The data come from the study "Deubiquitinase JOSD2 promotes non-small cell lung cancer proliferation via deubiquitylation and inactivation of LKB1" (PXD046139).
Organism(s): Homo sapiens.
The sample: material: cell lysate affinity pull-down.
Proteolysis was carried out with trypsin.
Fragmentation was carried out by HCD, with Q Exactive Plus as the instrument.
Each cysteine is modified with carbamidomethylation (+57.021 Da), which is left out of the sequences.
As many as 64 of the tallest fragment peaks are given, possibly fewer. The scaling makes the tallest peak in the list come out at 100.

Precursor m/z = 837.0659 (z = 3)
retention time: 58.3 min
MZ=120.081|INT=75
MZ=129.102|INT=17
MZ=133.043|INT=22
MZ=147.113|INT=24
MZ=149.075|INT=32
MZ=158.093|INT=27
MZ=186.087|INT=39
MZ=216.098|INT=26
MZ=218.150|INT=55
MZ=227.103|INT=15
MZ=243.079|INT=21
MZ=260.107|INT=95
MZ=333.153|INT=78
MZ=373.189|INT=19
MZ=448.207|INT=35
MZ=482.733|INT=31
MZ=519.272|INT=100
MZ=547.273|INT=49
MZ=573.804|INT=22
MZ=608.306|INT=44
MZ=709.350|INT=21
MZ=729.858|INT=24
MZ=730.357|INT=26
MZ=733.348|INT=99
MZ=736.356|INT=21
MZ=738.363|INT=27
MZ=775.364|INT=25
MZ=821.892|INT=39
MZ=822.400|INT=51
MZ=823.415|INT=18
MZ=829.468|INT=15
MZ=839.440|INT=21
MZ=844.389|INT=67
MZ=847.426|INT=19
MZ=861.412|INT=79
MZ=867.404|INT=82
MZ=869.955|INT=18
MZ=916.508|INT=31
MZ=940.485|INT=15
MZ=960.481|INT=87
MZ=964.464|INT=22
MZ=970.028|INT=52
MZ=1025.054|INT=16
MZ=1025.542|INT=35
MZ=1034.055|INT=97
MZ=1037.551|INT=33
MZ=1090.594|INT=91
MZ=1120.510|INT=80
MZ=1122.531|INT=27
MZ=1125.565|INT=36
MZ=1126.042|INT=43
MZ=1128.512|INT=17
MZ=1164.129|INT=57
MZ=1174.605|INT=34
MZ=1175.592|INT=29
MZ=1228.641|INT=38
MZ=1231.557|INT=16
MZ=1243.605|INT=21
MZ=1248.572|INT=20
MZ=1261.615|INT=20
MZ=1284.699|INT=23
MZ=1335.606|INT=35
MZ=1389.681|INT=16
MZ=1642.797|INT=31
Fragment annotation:
- 147.113: y1 +K
- 218.150: y2 +A
- 448.207: y4 +DD
- 547.273: y5 +V
- 733.348: y6 +W
- 861.412: y7 +Q
- 960.481: y8 +V
- 1120.510: y9 +C
- 1248.572: y10 +Q
- 1335.606: y11 +S
- 1642.797: y14 +PPL
- 821.892: y14^2+
- 1125.565: y19^2+
- 260.107: b2 +MQ
- 373.189: b3 +L
- 738.363: b6 +DLH
- 867.404: b7 +E
- 964.464: b8 +P
- 482.733: b8^2+
- 1174.605: b10 +PL
- 1261.615: b11 +S
- 1389.681: b12 +Q
- 775.364: b13^2+ +C
- 129.102: y1-H2O
- 844.389: y7-NH3
- 1231.557: y10-NH3
- 243.079: b2-NH3
- 1243.605: b11-H2O
- 216.098: int(SQ)
- 227.103: int(EP)
- 133.043: imm. C(cam)
- 822.400: y14^2+ 13C
First choice: MQLDLHEPPLSQCVQWVDDAK
How sure: very high, 99%
Alternatives: none
Chemical formula: C109H169N29O35S2
Monoisotopic mass: 2508.1777 Da
Error: -0.7 ppm
Bond coverage: 15 of 20
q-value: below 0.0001
Source protein: Lysine-specific demethylase RSBN1L (RSBN1L, Q6PCB5)
Taxon: Homo sapiens
Residues whose order the peaks leave open: M1-Q2, D4-H6, P9-L10